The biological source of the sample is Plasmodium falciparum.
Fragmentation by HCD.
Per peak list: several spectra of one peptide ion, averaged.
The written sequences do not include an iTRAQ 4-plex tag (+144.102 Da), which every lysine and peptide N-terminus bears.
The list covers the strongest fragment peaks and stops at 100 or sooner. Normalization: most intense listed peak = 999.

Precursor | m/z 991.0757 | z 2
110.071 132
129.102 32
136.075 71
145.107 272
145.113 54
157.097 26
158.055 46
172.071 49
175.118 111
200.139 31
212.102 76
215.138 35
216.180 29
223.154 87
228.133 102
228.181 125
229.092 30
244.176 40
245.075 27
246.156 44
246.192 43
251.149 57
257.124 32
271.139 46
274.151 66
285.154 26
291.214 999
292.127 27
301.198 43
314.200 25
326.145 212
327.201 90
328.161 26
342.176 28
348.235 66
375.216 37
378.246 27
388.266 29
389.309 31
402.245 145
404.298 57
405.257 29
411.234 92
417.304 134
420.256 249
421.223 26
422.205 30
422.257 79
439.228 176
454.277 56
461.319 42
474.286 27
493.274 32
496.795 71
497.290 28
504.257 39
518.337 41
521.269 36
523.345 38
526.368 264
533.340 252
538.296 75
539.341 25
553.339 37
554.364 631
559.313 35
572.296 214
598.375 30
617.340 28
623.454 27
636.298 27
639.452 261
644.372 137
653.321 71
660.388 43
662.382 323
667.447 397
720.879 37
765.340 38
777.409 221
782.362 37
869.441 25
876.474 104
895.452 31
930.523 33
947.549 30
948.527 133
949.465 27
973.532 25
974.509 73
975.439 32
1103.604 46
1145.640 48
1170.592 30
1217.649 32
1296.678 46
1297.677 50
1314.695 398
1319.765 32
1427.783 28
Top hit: KHIPNNLVDELEK 0.99
Molecular formula: C80[13C]9H149N22[15N]3O25
Theoretical neutral mass: 1980.1369 Da
Matched intensity: 70%
Protein: Cytoadherence-linked asexual protein 3.1 (CLAG3.1, O77310)
Species: Plasmodium falciparum
Stretches of unproven order: none
Fragment assignments: 110.071 is immonium H, 145.107 is tag ion, 200.139 is NL-CO internal, 212.102 is PN internal, 223.154 is HI-CO internal, 228.133 is NL internal, 229.092 is NN internal, 245.075 is DE internal, 251.149 is HI internal, 291.214 is y(1), 326.145 is PNN internal, 327.201 is NLV internal, 342.176 is NNL internal, 389.309 is a(1), 402.245 is y(2)-H2O, 417.304 is b(1), 420.256 is y(2), 439.228 is IPNN internal, 496.795 is b(6)++, 497.290 is b(6)++ 13C, 526.368 is a(2), 533.340 is y(3), 538.296 is PNNLV internal, 553.339 is b(7)++, 554.364 is b(2), 639.452 is a(3), 644.372 is y(4)-H2O, 653.321 is PNNLVD internal, 660.388 is b(9)++, 662.382 is y(4), 667.447 is b(3), 777.409 is y(5), 876.474 is y(6), 1103.604 is y(8), 1217.649 is y(9), 1296.678 is y(10)-H2O, 1297.677 is y(10)-NH3, 1314.695 is y(10), 1319.765 is b(9), 1427.783 is y(11)